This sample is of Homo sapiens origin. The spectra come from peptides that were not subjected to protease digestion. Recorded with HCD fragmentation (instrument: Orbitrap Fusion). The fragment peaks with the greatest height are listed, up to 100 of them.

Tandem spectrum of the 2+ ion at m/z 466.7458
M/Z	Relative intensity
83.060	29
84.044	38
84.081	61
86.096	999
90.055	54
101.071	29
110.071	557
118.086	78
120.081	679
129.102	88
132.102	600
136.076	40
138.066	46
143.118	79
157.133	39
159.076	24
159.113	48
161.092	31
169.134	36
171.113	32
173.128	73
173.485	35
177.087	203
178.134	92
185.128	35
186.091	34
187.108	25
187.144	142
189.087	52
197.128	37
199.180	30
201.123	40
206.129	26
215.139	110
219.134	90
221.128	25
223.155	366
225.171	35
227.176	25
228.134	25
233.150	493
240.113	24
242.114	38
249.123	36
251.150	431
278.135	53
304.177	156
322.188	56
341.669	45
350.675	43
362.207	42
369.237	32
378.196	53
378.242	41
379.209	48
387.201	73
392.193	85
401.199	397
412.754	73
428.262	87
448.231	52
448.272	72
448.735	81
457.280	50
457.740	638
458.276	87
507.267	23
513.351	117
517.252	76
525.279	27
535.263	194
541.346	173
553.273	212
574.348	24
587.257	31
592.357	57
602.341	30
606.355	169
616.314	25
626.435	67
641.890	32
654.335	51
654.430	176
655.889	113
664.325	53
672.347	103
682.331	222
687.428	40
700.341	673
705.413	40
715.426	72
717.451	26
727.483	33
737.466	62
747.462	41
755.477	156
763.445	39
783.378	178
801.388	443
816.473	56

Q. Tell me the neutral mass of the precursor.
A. Computed: 931.477 Da. Method: (m/z − 1.00728) × 2.

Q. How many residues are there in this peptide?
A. A total of 9 residues.

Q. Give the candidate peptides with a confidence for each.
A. HLAGSSFTL
Assignment confidence: 99%

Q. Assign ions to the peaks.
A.
132.102 → y1
233.150 → y2
251.150 → b2
322.188 → b3
379.209 → b4
553.273 → b6
700.341 → b7
350.675 → b7++
801.388 → b8
401.199 → b8++
215.139 → y2-H2O
362.207 → y3-H2O
664.325 → y7-H2O
304.177 → b3-H2O
448.231 → b5-H2O
535.263 → b6-H2O
341.669 → b7-H2O++
783.378 → b8-H2O
392.193 → b8-H2O++
223.155 → a2
525.279 → a6
672.347 → a7
457.740 → precursor-H2O++
157.133 → internal LA-CO
185.128 → internal LA
221.128 → internal FT-CO
249.123 → internal FT
86.096 → imm(L/I)
110.071 → imm(H)
120.081 → imm(F)
Further peaks fit a co-eluting peptide: RLASILTSA, 2+, precursor 466.28. Ions: y1 90.055, y2 177.087, y3 278.135, b4 428.262, b5 541.346, b6 654.430, b7 755.477